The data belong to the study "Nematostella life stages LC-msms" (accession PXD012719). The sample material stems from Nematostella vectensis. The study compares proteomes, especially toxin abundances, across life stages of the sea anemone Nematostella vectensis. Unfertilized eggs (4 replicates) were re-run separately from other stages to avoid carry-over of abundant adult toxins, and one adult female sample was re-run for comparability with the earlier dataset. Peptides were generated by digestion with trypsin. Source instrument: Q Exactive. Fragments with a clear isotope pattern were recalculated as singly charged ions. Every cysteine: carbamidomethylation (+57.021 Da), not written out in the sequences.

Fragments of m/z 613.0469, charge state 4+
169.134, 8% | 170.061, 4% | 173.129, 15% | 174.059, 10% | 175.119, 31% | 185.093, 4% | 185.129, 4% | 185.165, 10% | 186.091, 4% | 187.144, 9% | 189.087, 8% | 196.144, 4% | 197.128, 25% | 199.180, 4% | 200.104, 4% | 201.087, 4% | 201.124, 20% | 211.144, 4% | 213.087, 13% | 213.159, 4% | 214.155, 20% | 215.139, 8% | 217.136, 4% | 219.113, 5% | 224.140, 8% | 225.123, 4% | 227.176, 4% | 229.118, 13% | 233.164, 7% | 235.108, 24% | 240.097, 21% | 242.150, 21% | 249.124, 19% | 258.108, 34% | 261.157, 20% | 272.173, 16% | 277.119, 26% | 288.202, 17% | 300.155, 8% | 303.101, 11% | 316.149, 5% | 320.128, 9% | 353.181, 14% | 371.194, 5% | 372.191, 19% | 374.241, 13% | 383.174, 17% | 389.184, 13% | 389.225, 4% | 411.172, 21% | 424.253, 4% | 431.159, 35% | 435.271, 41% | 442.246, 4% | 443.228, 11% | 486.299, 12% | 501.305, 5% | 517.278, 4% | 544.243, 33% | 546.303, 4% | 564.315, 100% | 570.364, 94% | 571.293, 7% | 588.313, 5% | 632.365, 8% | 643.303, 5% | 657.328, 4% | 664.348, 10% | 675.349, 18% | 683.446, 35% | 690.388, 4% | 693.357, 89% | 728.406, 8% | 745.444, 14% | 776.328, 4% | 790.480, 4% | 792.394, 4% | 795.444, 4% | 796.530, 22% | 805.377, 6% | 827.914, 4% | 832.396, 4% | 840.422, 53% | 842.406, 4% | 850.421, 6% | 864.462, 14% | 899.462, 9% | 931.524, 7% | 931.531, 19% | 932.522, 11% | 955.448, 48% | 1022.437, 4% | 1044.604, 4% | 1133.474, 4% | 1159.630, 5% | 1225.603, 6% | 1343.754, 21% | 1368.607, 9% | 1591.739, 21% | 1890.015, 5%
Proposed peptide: QLFAQFDKDGSGSLDFEEFLR (very high)
Mods: none | Molecular formula: C111H161N27O36 | Theoretical neutral mass: 2448.1598 Da | Mass error: -0.5 ppm | Bonds covered: 10 of 20 | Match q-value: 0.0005 | Taxon: Nematostella vectensis
Fragment assignments:
y1	175.119
y2	288.202
y3	435.271
y4	564.315
y5	693.357
y6	840.422
y7	955.448
b2	242.150
b5	588.313
b7	850.421
b15^2	805.377
y4-H2O	546.303
y5-H2O	675.349
b2-H2O	224.140
b2-NH3	225.123
b3-NH3	372.191
b4-H2O	442.246
b4-NH3	443.228
b5-NH3	571.293
b7-H2O	832.396
b15-H2O	1591.739
a2	214.155
SLD internal	316.149